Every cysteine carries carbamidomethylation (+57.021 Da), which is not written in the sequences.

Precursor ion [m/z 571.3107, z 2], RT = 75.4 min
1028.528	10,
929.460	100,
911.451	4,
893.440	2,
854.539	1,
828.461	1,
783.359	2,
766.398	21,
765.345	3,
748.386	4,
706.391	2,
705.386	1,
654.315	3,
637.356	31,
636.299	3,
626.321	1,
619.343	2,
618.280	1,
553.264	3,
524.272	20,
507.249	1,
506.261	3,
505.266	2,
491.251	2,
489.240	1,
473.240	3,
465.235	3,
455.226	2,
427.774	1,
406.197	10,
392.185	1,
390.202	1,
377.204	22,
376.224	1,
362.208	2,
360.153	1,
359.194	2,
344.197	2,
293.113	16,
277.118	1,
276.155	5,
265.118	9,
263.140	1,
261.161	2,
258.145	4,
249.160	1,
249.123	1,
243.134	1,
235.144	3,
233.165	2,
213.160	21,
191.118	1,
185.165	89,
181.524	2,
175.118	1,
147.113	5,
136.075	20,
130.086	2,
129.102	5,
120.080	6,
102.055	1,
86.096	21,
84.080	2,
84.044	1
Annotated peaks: 84.044: imm(E-H2O), 84.080: imm(K-NH3), 86.096: imm(L/I), 102.055: imm(E), 120.080: imm(F), 129.102: y1-H2O, 130.086: y1-NH3, 136.075: imm(Y), 147.113: y1, 185.165: a2, 213.160: b2, 233.165: int LF-CO, 235.144: int VY-CO, 243.134: int EL, 249.123: int FT, 258.145: y2-H2O, 261.161: int LF, 263.140: int VY, 265.118: int YE-CO, 276.155: y2, 293.113: int YE, 344.197: int LFT-H2O, 359.194: y3-H2O, 362.208: int LFT, 376.224: b3, 377.204: y3, 390.202: int ELF, 392.185: int VYE, 406.197: int YEL, 465.235: y7++, 491.251: int ELFT, 505.266: b4, 506.261: y4-H2O, 507.249: y4-NH3, 524.272: y4, 553.264: int YELF, 619.343: y5-H2O, 637.356: y5, 748.386: y6-H2O, 766.398: y6, 911.451: y7-H2O, 929.460: y7, 1028.528: y8
Assignment: LVYELFTEK
ID confidence: 99%
PTMs: none | Formula: C55H84N10O16 | Error: +0.1 ppm | Matched intensity: 93% | Bonds covered: 8 of 8 | Protein's organism: Pisum sativum | Neutral mass: 1140.607 Da

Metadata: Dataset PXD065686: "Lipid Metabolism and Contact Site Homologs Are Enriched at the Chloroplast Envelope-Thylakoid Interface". This one is from Lathyrus oleraceus. Sample conditions: material: chloroplast membrane fraction; extract: sucrose gradient membrane fraction, in-gel tryptic digest. For digestion, trypsin was used. The mass spectrometer was Orbitrap Eclipse.